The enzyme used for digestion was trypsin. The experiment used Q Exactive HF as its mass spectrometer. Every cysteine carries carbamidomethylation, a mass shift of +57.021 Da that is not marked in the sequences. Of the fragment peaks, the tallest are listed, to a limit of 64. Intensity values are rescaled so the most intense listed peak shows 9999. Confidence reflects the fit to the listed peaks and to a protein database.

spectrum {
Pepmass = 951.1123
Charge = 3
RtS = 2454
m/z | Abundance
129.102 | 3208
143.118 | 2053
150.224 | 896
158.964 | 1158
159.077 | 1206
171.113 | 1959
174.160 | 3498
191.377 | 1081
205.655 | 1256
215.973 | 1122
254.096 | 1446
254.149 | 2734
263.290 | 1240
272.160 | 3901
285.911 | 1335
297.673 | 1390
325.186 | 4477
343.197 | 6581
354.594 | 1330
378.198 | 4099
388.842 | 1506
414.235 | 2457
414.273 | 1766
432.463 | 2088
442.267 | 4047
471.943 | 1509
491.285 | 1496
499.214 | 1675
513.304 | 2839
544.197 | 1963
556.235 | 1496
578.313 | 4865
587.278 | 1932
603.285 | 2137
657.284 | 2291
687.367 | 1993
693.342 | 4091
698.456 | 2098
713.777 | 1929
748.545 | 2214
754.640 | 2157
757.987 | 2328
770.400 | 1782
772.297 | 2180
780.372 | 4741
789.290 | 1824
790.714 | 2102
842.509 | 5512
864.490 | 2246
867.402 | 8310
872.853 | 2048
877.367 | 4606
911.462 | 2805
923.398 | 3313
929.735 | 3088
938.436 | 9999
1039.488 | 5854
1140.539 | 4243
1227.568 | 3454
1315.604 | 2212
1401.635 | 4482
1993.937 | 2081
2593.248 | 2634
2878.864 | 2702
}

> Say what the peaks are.
- 378.198: y4
- 491.285: y5
- 578.313: y6
- 693.342: y7
- 780.372: y8
- 867.402: y9
- 938.436: y10
- 1039.488: y11
- 1140.539: y12
- 1227.568: y13
- 1401.635: y15
- 171.113: b2
- 272.160: b3
- 343.197: b4
- 442.267: b5
- 513.304: b6
- 687.367: b8
- 129.102: y1-H2O
- 254.149: b3-H2O
- 325.186: b4-H2O
- 770.400: b9-H2O
- 143.118: a2
- 414.273: a5
- 159.077: internal-AS

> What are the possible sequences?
{"AVTAVASSTASASSTSASSSTTASSN(+0.98)SLGSSK": "99%"}

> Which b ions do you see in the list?
b2, b3, b4, b5, b6 and b8.

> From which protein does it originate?
NlpC/P60 domain-containing protein (CYJ91_08745, A0AAP8J192, Lacticaseibacillus rhamnosus), residues 236 to 267; number of other genes with the same peptide: 4.

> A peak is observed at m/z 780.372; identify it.
m/z 780.372 is labelled y8, which refers to the last 8 residues (SNSLGSSK), charge 1+.